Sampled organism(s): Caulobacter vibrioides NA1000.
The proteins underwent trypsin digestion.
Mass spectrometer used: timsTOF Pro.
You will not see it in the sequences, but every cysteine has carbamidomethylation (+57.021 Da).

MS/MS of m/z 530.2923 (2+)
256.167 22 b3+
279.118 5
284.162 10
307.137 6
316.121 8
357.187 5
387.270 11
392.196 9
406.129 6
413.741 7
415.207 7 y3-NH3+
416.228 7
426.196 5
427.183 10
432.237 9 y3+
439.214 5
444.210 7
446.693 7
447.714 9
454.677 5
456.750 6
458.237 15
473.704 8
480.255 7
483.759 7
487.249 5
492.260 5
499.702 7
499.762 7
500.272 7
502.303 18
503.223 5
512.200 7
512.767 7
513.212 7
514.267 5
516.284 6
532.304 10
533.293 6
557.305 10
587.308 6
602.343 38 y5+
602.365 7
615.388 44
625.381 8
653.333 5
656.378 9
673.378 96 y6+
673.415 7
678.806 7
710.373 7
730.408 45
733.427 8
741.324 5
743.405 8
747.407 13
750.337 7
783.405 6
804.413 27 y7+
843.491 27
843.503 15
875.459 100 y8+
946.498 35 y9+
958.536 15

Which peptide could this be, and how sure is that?
LAAMAAVWAR
P(correct): 0.99